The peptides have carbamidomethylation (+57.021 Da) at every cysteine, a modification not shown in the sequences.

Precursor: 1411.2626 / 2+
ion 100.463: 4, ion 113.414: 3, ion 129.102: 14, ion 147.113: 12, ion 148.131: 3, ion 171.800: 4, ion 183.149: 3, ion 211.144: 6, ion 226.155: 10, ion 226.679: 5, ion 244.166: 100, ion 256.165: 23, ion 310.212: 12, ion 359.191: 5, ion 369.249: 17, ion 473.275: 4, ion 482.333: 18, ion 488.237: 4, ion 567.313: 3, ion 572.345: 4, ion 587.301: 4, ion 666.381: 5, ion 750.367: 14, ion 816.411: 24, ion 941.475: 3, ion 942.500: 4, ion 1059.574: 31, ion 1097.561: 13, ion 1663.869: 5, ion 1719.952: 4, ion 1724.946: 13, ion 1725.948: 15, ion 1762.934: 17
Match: (carb)-IVLLDESFHPLNELVPLVYVEDPK (85%)
Modified residues: carbamylation on the N-terminus
Molecular formula: C132H205N29O39
Calculated monoisotopic mass: 2820.4949 Da
Mass error: +5.6 ppm
Backbone bonds with an ion: 12 of 23
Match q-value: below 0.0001
From protein: Alpha-2-macroglobulin (A2M, Q7SIH1)
Protein positions: 148-171
Taxon: Bos taurus
Order not fixed by the main ion series: I1-V2, D5-H9, P10-L14, P16-V18
Annotated peaks: a1 = 129.102 | y1 = 147.113 | internal PL-CO = 183.149 | internal PL = 211.144 | y2-H2O = 226.155 | y2 = 244.166 | b2 = 256.165 | internal LVP = 310.212 | y3 = 359.191 | b3 = 369.249 | internal PLVY = 473.275 | b4 = 482.333 | y4 = 488.237 | internal PLNEL = 567.313 | internal PLVYV = 572.345 | y5 = 587.301 | internal PLNELV = 666.381 | y6 = 750.367 | b8-H2O = 942.500 | y9 = 1059.574 | b9 = 1097.561 | b14 = 1663.869 | y15 = 1724.946 | y15 13C = 1725.948 | b15 = 1762.934

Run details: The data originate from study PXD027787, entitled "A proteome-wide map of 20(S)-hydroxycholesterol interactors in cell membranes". The sample under study is from Mus musculus. Cleavage enzyme: trypsin. Ions fragmented via HCD.